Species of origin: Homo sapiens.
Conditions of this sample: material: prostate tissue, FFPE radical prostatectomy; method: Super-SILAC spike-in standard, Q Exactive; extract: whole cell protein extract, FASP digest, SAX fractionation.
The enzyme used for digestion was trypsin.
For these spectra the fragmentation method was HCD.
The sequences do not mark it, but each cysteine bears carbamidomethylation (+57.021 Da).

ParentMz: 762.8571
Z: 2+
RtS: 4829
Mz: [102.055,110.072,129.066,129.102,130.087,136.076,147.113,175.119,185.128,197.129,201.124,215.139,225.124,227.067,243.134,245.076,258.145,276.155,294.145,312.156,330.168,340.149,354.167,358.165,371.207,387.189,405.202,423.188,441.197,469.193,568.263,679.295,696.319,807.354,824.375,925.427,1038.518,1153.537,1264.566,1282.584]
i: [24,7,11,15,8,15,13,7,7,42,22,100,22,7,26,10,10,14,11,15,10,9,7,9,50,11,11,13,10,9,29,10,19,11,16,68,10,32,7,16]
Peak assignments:
- 147.113: y1 +K
- 276.155: y2 +E
- 405.202: y3 +E
- 568.263: y4 +Y
- 696.319: y5 +Q
- 824.375: y6 +Q
- 925.427: y7 +T
- 1038.518: y8 +L
- 1153.537: y9 +N(deam)
- 1282.584: y10 +E
- 243.134: b2 +EI
- 129.102: y1-H2O
- 130.087: y1-NH3
- 258.145: y2-H2O
- 387.189: y3-H2O
- 679.295: y5-NH3
- 807.354: y6-NH3
- 1264.566: y10-H2O
- 225.124: b2-H2O
- 354.167: b3-H2O
- 469.193: b4-H2O
- 102.055: a1
- 215.139: a2
- 227.067: internal EN(deam)-H2O
- 245.076: internal EN(deam)
- 312.156: internal N(deam)LT-H2O
- 330.168: internal N(deam)LT
- 136.076: Imm-Y
Potential peptides:
1) EIEN(deam)LTQQYEEK | very strong, 99%
Modifications: deamidation on N4
Precursor error: +0.3 ppm
Explained intensity: 73%
Bonds covered: 10 of 11
Species: Homo sapiens